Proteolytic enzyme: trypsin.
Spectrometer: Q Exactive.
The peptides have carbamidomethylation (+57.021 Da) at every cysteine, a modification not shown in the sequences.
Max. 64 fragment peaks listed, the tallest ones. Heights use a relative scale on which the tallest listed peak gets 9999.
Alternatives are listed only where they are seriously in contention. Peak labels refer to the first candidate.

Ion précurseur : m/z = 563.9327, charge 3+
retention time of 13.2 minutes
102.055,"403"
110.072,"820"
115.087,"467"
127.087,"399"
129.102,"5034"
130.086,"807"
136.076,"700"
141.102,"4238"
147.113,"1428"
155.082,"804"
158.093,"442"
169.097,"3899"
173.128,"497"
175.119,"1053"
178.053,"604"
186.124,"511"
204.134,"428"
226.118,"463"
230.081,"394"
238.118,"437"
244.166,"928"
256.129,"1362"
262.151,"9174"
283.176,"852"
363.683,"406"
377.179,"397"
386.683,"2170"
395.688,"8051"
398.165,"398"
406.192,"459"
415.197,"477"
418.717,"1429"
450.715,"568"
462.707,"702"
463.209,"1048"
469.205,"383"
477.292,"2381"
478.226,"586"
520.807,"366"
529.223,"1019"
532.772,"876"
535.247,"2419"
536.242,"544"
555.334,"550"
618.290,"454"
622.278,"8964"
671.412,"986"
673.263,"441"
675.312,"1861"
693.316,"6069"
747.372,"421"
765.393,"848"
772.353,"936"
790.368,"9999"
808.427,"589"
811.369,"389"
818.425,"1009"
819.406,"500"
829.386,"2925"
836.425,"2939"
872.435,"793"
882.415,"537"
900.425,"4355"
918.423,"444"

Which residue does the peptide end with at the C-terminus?
R, that is, arginine.

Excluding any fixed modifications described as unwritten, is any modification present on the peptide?
The answer is yes: oxidation on M4.

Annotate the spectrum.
{"y1": 175.119, "y2": 262.151, "y3": 377.179, "y4": 478.226, "y5": 535.247, "y6": 622.278, "y7": 693.316, "y8": 790.368, "y8 2+": 395.688, "y10": 918.423, "y15 3+": 469.205, "b6": 618.290, "b7": 675.312, "b8 2+": 386.683, "b9": 829.386, "b9 2+": 415.197, "b10": 900.425, "b10 2+": 450.715, "y1-NH3": 158.093, "b9-CH4SO": 765.393, "b9-H2O": 811.369, "b9-H2O 2+": 406.192, "b10-CH4SO": 836.425, "b10-H2O": 882.415, "GP-CO internal": 127.087, "AP-CO internal": 141.102, "GP internal": 155.082, "AP internal": 169.097, "PGA internal": 226.118, "PAS-H2O internal": 238.118, "PAS internal": 256.129, "PASGTD internal": 529.223}

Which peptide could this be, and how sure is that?
KVGM[Oxidation]ADGPGAPASGTDSR
Certainty: 99%